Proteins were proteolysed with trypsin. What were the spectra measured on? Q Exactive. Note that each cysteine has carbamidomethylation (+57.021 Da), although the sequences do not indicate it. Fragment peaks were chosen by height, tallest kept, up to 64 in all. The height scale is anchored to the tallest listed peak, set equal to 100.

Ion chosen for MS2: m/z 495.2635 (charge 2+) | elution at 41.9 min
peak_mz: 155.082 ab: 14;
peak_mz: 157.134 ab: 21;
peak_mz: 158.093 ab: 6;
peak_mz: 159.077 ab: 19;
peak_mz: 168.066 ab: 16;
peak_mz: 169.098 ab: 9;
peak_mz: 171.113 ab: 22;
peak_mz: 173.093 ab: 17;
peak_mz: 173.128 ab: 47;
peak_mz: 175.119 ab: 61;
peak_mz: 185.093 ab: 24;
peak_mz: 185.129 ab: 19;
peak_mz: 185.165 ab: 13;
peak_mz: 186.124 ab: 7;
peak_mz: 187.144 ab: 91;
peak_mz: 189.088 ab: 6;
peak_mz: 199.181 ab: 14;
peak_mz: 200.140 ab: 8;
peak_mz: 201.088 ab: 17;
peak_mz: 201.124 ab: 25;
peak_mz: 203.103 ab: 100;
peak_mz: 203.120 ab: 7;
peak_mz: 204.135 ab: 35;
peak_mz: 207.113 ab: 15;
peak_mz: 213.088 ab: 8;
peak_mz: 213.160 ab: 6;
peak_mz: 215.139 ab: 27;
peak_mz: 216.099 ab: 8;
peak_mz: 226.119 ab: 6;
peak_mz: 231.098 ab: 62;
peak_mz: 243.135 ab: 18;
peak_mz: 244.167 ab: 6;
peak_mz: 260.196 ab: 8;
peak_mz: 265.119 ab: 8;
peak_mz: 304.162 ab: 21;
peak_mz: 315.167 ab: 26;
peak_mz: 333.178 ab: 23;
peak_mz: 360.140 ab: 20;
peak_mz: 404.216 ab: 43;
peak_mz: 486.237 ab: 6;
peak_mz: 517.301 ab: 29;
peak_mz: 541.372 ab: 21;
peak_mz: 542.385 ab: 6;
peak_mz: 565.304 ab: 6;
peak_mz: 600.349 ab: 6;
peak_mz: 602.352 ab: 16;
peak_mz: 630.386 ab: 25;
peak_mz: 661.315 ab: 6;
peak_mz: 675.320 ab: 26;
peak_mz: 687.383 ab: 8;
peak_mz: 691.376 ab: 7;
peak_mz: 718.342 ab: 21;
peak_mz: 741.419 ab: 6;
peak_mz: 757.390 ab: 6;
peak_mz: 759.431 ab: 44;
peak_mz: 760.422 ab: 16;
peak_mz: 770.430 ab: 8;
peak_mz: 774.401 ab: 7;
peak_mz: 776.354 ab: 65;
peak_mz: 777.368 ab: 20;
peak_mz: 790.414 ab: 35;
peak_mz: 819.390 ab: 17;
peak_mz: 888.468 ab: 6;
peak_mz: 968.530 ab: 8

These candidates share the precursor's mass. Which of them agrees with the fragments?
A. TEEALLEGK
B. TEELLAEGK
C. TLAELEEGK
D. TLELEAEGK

B.

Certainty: very high, 99%
What each peak is: 204.14 = y2 | 333.18 = y3 | 404.22 = y4 | 517.30 = y5 | 630.39 = y6 | 759.43 = y7 | 888.47 = y8 | 231.10 = b2 | 360.14 = b3 | 186.12 = y2-H2O | 315.17 = y3-H2O | 741.42 = y7-H2O | 213.09 = b2-H2O | 203.10 = a2